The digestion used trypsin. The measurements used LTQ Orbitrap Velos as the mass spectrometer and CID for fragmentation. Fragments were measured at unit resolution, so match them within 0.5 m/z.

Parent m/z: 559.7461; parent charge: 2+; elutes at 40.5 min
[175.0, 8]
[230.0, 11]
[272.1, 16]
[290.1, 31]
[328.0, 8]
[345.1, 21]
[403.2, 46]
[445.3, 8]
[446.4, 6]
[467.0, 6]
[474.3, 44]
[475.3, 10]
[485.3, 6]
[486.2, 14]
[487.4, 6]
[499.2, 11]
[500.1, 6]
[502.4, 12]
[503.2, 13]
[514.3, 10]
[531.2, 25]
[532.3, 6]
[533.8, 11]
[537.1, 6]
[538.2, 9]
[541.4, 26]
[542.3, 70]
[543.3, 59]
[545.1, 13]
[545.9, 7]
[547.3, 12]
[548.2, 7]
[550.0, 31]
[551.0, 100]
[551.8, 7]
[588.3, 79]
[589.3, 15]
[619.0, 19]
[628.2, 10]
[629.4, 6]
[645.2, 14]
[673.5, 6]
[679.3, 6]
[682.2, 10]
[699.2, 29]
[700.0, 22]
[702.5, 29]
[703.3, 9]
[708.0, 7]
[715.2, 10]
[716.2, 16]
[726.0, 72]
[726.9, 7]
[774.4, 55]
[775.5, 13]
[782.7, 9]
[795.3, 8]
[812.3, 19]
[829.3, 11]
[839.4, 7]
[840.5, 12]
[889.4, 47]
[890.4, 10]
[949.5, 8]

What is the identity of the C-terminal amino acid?
Arginine, R.

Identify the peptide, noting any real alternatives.
DNDWNALDR, probability 99%

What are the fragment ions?
551.0 [p-H2O²⁺], 588.3 [y5], 774.4 [y6], 889.4 [y7], 403.2 [y3], 474.3 [y4], 290.1 [y2], 699.2 [b6-NH3], 531.2 [b4], 345.1 [b3], 812.3 [b7-NH3], 716.2 [b6], 272.1 [y2-H2O], 589.3 [y5+i], 645.2 [b5], 503.2 [a4], 775.5 [y6+i], 502.4 [y8²⁺], 230.0 [b2], 829.3 [b7], 628.2 [b5-NH3], 890.4 [y7+i], 475.3 [y4+i], 175.0 [y1], 328.0 [b3-NH3], 445.3 [y7²⁺], 532.3 [b4+i]

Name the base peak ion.
The ion p-H2O²⁺ accounts for m/z 551.0: the whole peptide after loss of water.

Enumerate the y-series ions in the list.
y1, y2, y3, y4, y5, y6, y7 and y8.

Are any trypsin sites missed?
Missed sites: 0.